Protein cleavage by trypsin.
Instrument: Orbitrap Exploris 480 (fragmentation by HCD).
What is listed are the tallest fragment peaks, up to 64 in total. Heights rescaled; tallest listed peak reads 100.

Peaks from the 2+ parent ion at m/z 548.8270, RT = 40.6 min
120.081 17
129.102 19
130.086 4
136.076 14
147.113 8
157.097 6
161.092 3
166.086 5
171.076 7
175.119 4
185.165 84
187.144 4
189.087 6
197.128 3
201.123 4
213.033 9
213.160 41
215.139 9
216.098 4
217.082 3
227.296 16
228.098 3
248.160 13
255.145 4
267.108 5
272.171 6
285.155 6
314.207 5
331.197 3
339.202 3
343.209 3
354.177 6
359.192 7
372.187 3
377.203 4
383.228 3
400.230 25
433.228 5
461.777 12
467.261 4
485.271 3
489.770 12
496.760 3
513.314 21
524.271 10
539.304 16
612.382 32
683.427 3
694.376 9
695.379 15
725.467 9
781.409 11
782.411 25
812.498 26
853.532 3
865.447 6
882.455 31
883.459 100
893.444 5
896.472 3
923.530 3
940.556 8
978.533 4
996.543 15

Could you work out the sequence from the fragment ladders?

From precursor m/z 548.8270 and charge 2+, the neutral mass comes to 1095.639 Da.

Reading the y ions from the C-terminus, with water plus a proton (19.018) as the start:
y1 175.119: +156.101 = R
y2 272.171: +97.052 = P
y3 343.209: +71.038 = A
y4 400.230: +57.021 = G
y5 513.314: +113.084 = L/I
y6 612.382: +99.068 = V
y7 725.467: +113.085 = L/I
y8 812.498: +87.031 = S
y9 940.556: +128.058 = Q
The whole peptide (MH+) lies 156.09 above the last y ion, matching a gap that fits R, or G + V (order open)

In the b series, reading runs from the N-terminus and begins at a proton (1.007):
b? 157.097: +156.090 = a gap that fits R, or G + V (order open)
b? 285.155: +128.058 = Q
b? 372.187: +87.032 = S
b? 485.271: +113.084 = L/I

Putting the steps together: [156.090 Da]QSLVLGAPR. This is not a full sequence. L is written for L/I.

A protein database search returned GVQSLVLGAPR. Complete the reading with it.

156.090 Da is GV, whose residues add up to 156.090.
The peptide's calculated mass is 1095.640 Da.

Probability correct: 0.99
Matched peaks: [(129.102, "a2"), (157.097, "b2"), (175.119, "y1"), (255.145, "y2-NH3"), (272.171, "y2"), (285.155, "b3"), (339.202, "int(LGAP)"), (343.209, "y3"), (354.177, "b4-H2O"), (372.187, "b4"), (400.230, "y4"), (461.777, "y9-H2O²⁺"), (467.261, "b5-H2O"), (485.271, "b5"), (513.314, "y5"), (612.382, "y6"), (725.467, "y7"), (812.498, "y8"), (923.530, "y9-NH3"), (940.556, "y9")]
Probably mixed in: VLTSGIFETK [z=2] - y1 147.113, b2 213.160, y2 248.160, b3 314.207, y3 377.203, y4 524.271, y6 694.376, y7 781.409, y8 882.455